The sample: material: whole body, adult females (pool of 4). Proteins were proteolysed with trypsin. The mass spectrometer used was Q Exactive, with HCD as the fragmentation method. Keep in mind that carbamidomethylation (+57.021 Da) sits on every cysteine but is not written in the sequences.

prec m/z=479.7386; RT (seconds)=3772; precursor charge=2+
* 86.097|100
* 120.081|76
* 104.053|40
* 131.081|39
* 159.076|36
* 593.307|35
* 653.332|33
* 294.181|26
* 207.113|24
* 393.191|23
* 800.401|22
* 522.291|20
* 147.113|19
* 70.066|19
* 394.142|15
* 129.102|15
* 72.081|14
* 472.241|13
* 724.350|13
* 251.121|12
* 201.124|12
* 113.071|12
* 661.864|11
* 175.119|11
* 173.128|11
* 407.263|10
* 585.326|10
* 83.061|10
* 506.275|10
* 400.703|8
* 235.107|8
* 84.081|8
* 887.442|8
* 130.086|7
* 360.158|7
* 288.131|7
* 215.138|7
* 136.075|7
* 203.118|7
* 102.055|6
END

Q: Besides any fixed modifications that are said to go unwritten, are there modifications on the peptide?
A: Negative.

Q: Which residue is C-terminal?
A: K, lysine.

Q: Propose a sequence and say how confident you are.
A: ASFMDIFK, probability 99%

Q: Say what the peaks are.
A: Imm-L/I at 86.097; Imm-F at 120.081; Imm-M at 104.053; a2 at 131.081; b2 at 159.076; y5 at 653.332; y2 at 294.181; int. SF-CO at 207.113; y6 at 800.401; y4 at 522.291; y1 at 147.113; int. FMD at 394.142; y1-H2O at 129.102; y3 at 407.263; y6^2+ at 400.703; int. SF at 235.107; Imm-K-NH3 at 84.081; y1-NH3 at 130.086; int. MDI at 360.158; b3-H2O at 288.131

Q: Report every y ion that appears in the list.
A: y1, y2, y3, y4, y5 and y6.